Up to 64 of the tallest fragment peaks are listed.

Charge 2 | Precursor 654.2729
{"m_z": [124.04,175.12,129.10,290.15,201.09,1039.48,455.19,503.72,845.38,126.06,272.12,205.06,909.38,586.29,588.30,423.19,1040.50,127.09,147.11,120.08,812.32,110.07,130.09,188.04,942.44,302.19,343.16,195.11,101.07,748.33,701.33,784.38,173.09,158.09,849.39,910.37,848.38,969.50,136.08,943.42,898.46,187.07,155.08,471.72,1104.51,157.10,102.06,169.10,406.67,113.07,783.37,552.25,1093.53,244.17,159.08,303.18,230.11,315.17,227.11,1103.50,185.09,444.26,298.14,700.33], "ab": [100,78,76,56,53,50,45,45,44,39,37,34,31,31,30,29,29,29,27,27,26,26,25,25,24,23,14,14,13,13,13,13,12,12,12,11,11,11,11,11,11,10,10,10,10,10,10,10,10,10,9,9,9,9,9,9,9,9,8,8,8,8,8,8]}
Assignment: GM[+15.9949]PPPPYM[+15.9949]DDR
Match probability: 99%
PTMs: oxidation on M2 and oxidation on M8
Elemental formula: C55H82N14O19S2
Monoisotopic mass: 1306.5322 Da
Precursor error: -0.7 ppm
Matched intensity: 38%
Backbone bonds with an ion: 6 of 10
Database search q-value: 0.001
Protein: RRM domain-containing protein (PHATRDRAFT_47737, B7G4Q6)
Location: 251-261
Species: Phaeodactylum tricornutum
Neutral mass: 1306.531 Da
Peaks accounted for:
- 136.08: Imm-Y
- 158.09: y1-NH3
- 175.12: y1
- 205.06: b2
- 290.15: y2
- 406.67: y6^2+
- 423.19: y7-CH4SO^2+
- 455.19: y7^2+
- 471.72: y8-CH4SO^2+
- 503.72: y8^2+
- 552.25: y9^2+
- 748.33: y6-CH4SO
- 812.32: y6
- 845.38: y7-CH4SO
- 909.38: y7
- 942.44: y8-CH4SO
- 1039.48: y9-CH4SO
- 1103.50: y9
- 1104.51: y9 M+1

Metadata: The sample is from Phaeodactylum tricornutum. Recorded for this sample: strain: Pt1 CCMP2561; material: cells; time: 7 days. Digested with trypsin. Peptides were fragmented with HCD and the spectra were recorded on Q Exactive HF.